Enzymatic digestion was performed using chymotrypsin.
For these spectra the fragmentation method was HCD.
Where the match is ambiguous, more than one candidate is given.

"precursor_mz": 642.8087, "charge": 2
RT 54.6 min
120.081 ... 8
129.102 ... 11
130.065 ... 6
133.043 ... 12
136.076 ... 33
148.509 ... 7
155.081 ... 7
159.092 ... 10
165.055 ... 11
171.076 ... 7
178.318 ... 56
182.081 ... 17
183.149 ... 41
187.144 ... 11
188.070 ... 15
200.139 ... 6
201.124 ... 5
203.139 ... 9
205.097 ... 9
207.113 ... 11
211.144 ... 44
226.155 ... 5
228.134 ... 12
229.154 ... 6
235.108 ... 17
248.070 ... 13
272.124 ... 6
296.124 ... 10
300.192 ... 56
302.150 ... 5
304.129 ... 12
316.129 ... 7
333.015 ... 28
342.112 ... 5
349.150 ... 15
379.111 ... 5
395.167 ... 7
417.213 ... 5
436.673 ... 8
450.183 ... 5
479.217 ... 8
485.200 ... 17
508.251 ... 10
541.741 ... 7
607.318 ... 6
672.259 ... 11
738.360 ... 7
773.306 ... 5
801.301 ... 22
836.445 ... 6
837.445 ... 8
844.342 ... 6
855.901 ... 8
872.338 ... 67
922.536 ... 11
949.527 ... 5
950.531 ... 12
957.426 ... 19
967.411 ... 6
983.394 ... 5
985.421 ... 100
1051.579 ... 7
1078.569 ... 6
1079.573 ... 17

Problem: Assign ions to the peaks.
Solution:
C(cam) immonium 133.043
y2 203.139
b2 248.070
y3 300.192
b3 379.111
GHEA internal 395.167
b8++ 436.673
b10++ 541.741
b6 672.259
a7 773.306
b7 801.301
a8 844.342
b8 872.338
a9 957.426
b9-H2O 967.411
b9 985.421

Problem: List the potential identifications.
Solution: SC(cam)MVGHEALPLA
Probability: 0.99
Alternative assignments: nothing close

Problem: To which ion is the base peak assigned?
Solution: m/z 985.421 is b9: the first 9 residues (SCMVGHEAL), charge 1+.

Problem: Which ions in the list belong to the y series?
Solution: y2 and y3.

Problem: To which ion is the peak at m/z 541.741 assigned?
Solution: Peak at m/z 541.741, assigned b10++: the first 10 residues (SCMVGHEALP), charge 2+.